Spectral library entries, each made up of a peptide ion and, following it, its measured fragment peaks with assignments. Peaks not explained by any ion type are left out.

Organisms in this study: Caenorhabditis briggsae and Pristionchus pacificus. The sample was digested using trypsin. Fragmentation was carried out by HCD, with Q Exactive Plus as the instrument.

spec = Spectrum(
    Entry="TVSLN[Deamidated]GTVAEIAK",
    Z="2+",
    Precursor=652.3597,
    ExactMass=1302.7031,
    mz=np.array([129.103,130.086,147.113,171.113,173.129,187.108,201.124,218.150,270.145,288.156,331.234,383.230,531.314,643.349,731.426,788.445,903.479,1016.564,1085.576,1103.596]),
    I=np.array([83,21,49,21,999,22,505,33,129,165,36,41,36,25,28,59,385,91,35,401]),
    label=["y1-H2O","y1-NH3","y1","internal-VA","a2","internal-VS","b2","y2","b3-H2O","b3","y3","b4-H2O","y5","prec-H2O^2","y7","y8","y9","y10","y11-H2O","y11"]
)
Chance of being right: 99%

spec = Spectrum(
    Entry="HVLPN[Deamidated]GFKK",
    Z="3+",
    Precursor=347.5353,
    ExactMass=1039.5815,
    mz=np.array([74.061,84.082,86.097,110.072,120.081,129.103,130.086,147.113,209.140,211.642,213.087,237.135,240.153,275.208,276.172,332.208,341.531,350.219,422.280,479.298,594.325,691.376]),
    I=np.array([57,467,437,616,263,881,130,297,285,69,274,576,362,126,88,937,265,999,54,282,536,99]),
    label=["y1^2","imm. K-NH3","imm. L/I","imm. H","imm. F","y1-H2O","y1-NH3","y1","a2","y3^2","internal-PN[Deamidated]","b2","y4^2","y2","internal-FK","b3-H2O","prec-H2O^3","b3","y3","y4","y5","y6"]
)
Chance of being right: 99%